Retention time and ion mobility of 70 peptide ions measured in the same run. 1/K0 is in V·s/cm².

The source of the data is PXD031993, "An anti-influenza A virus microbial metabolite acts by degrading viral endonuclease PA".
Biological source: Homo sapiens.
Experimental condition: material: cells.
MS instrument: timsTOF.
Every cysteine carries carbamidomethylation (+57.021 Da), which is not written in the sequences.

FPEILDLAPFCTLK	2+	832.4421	88.0	1.080
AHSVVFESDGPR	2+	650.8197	18.6	0.955
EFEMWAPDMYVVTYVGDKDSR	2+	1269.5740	80.5	1.327
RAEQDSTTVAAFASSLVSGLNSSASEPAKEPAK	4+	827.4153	70.9	1.079
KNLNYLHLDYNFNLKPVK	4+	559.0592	53.6	0.846
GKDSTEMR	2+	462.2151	5.6	0.805
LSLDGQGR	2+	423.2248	17.1	0.781
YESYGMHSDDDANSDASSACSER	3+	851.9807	16.3	0.962
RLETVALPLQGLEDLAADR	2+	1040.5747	79.5	1.239
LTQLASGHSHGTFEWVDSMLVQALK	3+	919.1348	81.1	1.053
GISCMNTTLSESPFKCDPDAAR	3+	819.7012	47.5	0.955
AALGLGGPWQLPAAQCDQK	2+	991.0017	68.3	1.173
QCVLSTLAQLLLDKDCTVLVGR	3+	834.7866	89.2	0.975
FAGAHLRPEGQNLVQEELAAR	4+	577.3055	43.2	0.889
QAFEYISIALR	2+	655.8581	69.9	0.965
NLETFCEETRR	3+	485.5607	22.7	0.771
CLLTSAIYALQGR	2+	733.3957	75.0	1.022
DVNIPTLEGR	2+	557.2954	45.2	0.857
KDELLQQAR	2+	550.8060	12.9	0.896
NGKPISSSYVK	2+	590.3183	10.3	0.951
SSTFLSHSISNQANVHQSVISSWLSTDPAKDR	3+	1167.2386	59.0	1.277
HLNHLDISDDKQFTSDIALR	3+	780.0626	46.0	0.949
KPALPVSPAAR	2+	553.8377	20.0	0.911
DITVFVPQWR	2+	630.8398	75.6	0.913
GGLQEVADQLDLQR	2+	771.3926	57.4	1.043
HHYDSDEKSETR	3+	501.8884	5.4	0.795
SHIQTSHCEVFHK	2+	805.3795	7.8	1.058
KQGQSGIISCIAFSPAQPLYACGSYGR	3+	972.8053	66.5	1.028
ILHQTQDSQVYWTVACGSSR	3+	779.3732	41.4	0.937
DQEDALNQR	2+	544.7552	10.5	0.885
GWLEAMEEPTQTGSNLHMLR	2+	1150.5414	65.0	1.299
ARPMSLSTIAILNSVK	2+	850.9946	63.7	1.125
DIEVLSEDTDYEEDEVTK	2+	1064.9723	52.7	1.193
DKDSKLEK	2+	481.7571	3.1	0.805
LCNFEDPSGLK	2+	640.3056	36.1	0.944
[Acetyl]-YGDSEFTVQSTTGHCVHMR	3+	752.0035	36.8	1.036
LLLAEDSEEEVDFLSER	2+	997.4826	73.4	1.177
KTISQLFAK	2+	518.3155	30.1	0.860
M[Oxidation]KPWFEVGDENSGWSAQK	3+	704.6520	51.1	0.876
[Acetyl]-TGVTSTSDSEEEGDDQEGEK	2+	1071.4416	12.5	1.177
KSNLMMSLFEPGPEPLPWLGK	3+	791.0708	85.6	0.939
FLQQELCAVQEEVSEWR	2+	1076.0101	83.0	1.203
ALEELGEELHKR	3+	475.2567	27.4	0.791
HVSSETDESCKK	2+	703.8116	3.3	0.970
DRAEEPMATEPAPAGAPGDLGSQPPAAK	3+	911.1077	36.6	0.989
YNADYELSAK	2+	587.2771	24.2	0.907
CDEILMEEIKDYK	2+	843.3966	52.4	1.157
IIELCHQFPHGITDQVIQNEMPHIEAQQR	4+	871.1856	62.7	1.012
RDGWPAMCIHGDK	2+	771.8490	28.0	1.008
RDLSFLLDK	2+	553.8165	47.3	0.898
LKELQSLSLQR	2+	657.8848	34.1	0.994
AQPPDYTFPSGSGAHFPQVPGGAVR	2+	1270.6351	55.3	1.320
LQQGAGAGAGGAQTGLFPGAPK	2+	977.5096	42.4	1.171
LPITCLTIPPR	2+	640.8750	60.8	0.965
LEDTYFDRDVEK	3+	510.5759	30.5	0.822
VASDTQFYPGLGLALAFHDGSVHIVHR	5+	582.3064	73.2	0.845
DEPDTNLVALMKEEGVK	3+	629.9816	62.2	0.909
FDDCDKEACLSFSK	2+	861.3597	31.8	1.087
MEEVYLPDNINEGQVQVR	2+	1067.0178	57.6	1.209
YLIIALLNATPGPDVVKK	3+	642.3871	78.8	0.897
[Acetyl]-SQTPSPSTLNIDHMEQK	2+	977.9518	59.5	1.169
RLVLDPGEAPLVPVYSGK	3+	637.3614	62.5	0.842
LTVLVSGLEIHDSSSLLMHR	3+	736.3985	66.0	1.034
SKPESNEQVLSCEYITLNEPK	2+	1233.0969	47.4	1.286
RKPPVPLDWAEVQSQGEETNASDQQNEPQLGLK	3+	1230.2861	55.4	1.120
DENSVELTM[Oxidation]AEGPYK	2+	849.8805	34.8	1.054
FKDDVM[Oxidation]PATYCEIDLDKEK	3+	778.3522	37.8	1.017
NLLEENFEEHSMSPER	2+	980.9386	44.8	1.182
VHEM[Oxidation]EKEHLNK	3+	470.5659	6.2	0.775
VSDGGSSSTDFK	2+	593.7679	10.1	0.900